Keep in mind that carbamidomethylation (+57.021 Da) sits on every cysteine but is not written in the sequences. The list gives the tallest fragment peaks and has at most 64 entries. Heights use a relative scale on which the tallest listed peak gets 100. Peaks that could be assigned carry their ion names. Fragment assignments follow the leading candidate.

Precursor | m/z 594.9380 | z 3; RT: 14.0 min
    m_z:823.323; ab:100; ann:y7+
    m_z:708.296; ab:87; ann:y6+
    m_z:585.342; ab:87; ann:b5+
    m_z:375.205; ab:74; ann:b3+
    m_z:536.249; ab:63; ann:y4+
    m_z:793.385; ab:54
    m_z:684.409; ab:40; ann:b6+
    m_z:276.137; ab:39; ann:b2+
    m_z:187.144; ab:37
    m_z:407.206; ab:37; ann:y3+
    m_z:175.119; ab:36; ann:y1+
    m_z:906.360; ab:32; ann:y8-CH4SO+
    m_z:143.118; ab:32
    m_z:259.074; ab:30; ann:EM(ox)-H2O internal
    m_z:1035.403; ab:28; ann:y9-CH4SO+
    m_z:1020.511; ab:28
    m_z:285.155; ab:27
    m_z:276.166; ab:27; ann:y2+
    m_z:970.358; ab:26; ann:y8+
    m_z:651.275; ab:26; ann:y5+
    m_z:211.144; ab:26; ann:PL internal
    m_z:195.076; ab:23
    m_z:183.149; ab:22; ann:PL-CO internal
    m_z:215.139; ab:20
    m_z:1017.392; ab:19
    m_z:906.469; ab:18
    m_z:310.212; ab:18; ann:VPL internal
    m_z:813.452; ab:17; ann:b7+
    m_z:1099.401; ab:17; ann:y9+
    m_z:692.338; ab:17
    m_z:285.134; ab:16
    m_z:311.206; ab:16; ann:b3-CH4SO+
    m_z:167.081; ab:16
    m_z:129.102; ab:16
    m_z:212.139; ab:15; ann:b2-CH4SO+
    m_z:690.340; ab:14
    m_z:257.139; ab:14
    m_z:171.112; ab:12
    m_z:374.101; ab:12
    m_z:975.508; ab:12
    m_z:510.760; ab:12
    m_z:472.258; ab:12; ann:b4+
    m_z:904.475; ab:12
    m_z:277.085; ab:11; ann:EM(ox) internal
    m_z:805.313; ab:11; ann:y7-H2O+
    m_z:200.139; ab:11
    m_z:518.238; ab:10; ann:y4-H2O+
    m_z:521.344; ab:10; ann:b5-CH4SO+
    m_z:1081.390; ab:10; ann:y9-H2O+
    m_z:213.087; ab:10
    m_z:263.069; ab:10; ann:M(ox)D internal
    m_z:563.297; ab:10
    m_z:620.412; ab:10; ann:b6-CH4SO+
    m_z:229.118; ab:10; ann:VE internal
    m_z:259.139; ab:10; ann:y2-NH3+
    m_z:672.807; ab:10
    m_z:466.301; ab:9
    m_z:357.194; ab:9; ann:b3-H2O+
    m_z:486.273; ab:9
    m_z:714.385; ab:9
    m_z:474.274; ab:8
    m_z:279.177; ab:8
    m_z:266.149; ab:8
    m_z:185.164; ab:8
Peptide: M(ox)KVPLVEM(ox)DGDEMTR (prob. 99%)
Modifications: oxidation on M1 and oxidation on M8 | Chemical formula: C72H123N19O27S3 | Theoretical neutral mass: 1781.7998 Da | Bond coverage: 13 of 14 | From protein: Isocitrate dehydrogenase [NADP] (Cthe_0285, A3DC45) | Neutral mass: 1781.792 Da | Residues the ladder does not order: M1-K2

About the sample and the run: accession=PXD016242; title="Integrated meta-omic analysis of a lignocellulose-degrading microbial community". Experimental condition: organism: SEM1b microbial consortium (Ruminiclostridium thermocellum, Coprothermobacter proteolyticus, Methanothermobacter thermautotrophicus and others); material: cells from culture; medium: spruce cellulose medium; time: 18 h. The digestion used trypsin. How were the spectra acquired? On Q Exactive, using HCD.